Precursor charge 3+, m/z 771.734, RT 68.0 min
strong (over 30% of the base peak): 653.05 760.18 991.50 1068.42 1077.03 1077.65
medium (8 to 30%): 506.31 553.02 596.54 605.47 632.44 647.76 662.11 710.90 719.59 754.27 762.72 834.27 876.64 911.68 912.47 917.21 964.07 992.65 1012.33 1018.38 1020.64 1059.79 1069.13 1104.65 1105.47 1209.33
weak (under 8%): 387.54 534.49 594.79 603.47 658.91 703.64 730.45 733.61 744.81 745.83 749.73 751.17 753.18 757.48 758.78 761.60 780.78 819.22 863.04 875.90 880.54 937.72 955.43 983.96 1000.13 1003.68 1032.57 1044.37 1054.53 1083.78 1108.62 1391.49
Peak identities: 506.31 = y9++, 553.02 = b10++, 596.54 = y11-H2O++, 603.47 = b11++, 605.47 = y11++, 653.05 = y12-H2O++, 662.11 = y12++, 819.22 = y15++, 880.54 = y8-H2O, 964.07 = b18-H2O++, 991.50 = b9, 992.65 = b9 isotope, 1104.65 = b10, 1105.47 = b10 isotope, 1108.62 = y10
Call: NTQM[Oxidation]VSSNIITPISLDDVPPR, doubtful, 30%

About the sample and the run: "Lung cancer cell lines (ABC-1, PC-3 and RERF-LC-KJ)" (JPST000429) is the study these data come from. Derived from Homo sapiens. The proteins had been digested by trypsin. Acquisition: CID on LTQ Orbitrap. MS2 resolution: low (0.5 m/z tolerance).